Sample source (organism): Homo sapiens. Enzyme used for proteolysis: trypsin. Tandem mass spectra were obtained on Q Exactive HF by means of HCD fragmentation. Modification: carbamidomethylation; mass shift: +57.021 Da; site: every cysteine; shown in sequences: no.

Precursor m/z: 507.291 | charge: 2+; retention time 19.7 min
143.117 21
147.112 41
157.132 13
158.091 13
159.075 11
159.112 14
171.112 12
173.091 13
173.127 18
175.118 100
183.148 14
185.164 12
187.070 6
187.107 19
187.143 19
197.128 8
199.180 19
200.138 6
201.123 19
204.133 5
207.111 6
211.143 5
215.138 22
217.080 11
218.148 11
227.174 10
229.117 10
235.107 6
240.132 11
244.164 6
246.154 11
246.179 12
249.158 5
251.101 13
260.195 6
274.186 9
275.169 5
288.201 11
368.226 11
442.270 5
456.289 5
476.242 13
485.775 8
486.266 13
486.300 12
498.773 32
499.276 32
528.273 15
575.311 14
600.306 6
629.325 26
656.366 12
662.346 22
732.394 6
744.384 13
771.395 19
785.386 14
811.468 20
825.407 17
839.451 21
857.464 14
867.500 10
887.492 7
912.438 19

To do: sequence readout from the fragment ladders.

The precursor, m/z 507.291 with charge state 2+, has neutral mass 1012.567 Da.

Reading from the C-terminal end, the y series starts at water plus a proton (19.018):
y1 175.118: +156.100 = R
y? 486.300: +311.182 = unidentified residues
y? 744.384: +258.084 = a gap consistent with E + E
y? 857.464: +113.080 = L/I
Interval from the last y ion to the full peptide (MH+): 156.11 = R

b series | from N-terminus | start H+ (1.007):
b? 528.273: +527.266 = unidentified residues
b? 629.325: +101.052 = T
b? 839.451: +210.126 = possibly L/I + P
Gap between the last b ion and the whole peptide (MH+, less water): 156.11 = R

What the steps support is RL[258.084 Da]T[210.126 Da]R; they leave the rest open. Mass does not tell L from I, so L stands for either.

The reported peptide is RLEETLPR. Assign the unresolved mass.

EE accounts for the 258.084 gap (calc. 258.085).
LP accounts for the 210.126 gap (calc. 210.137).
Peptide mass: 1012.567 Da (calculated).

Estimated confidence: 85%
Close rivals: RLEETPLR	5%
Peak identities (top candidate): 158.091 = y1-NH3, 175.118 = y1, 368.226 = y3-NH3, 486.300 = y4, 498.773 = precursor-NH3++, 499.276 = precursor-NH3++ isotope, 528.273 = b4, 629.325 = b5, 744.384 = y6, 839.451 = b7, 857.464 = y7